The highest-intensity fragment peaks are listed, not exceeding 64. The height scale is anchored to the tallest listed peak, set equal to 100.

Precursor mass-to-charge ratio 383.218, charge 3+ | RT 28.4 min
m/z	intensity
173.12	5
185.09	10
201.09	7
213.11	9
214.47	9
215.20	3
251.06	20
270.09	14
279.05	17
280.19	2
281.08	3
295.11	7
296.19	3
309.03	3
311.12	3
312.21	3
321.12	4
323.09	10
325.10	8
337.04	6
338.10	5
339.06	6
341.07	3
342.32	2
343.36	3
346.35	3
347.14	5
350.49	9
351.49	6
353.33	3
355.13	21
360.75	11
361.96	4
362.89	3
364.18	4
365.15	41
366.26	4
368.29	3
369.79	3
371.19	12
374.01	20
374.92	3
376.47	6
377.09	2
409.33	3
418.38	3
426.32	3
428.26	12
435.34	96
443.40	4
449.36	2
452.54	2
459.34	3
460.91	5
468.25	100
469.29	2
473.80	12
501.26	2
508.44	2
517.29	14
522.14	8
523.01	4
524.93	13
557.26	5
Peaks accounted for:
mz,ion
428.26,y4
557.26,y5 +E
435.34,y8++ +LAK
517.29,y9++ +Y
279.05,b2 +DY
360.75,b6++
251.06,a2
Rank 1: DYLAKEPAIK [90%]
PTMs: none
Chemical formula: C53H86N12O16
Theoretical neutral mass: 1146.6285 Da
Backbone bonds with an ion: 4 of 9
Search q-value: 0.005
Neutral mass: 1146.632 Da

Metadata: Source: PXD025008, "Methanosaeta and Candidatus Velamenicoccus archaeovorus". For digestion, trypsin was used. Spectra were recorded on LTQ Orbitrap Velos using CID fragmentation. MS2 resolution: low (0.5 m/z tolerance).